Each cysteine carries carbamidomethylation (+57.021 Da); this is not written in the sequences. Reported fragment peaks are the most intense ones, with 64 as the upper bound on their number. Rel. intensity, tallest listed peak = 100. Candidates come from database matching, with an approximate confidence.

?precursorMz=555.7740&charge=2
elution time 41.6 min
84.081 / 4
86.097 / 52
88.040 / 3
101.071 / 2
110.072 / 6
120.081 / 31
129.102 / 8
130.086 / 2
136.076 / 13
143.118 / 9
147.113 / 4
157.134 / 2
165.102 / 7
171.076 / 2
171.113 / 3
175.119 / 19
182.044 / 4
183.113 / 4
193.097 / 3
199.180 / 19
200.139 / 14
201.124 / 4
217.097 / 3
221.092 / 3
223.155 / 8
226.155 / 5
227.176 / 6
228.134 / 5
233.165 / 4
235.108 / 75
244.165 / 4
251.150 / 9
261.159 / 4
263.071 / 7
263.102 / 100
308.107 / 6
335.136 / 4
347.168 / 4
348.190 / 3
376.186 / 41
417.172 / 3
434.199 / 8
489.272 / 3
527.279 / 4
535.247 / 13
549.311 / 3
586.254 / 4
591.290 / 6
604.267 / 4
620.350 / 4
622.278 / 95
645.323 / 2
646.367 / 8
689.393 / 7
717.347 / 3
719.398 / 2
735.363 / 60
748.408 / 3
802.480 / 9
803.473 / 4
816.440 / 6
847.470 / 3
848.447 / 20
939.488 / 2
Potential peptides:
#1 DFLISTSGDR (high)
Error: -1.7 ppm | Matched intensity: 74% | Bond coverage: 7 of 9 | Protein: Ig-like domain-containing protein (PSYICH_LOCUS13317, A0A9P0D3B4) | Precursor neutral mass: 1109.533 Da | Order not fixed by the main ion series: D1-F2, G8-D9
Peak annotations: y1 175.119, y3 347.168, y4 434.199, y5 535.247, y6 622.278, y7 735.363, y8 848.447, b2 263.102, b3 376.186, b4 489.272, y4-NH3 417.172, y6-H2O 604.267, y7-H2O 717.347, a1 88.040, a2 235.108, a3 348.190, internal-IS-H2O 183.113, internal-LI-CO 199.180, internal-IS 201.124, internal-LI 227.176, internal-FL-CO 233.165, internal-FL 261.159, L/I immonium 86.097, F immonium 120.081

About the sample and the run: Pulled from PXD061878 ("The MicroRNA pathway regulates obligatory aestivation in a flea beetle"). The analysed material came from Psylliodes chrysocephalus. Whole bodies of four females pooled, urea/thiourea extraction, chloroform/methanol precipitation, trypsin digestion in RapiGest, C18 StageTip cleanup; nano-LC reversed phase on Q Exactive HF, data-dependent top-10 HCD, label-free quantification in MaxQuant. Sample conditions: material: whole body, adult females (pool of 4). Proteins were digested with trypsin. Fragmentation = HCD.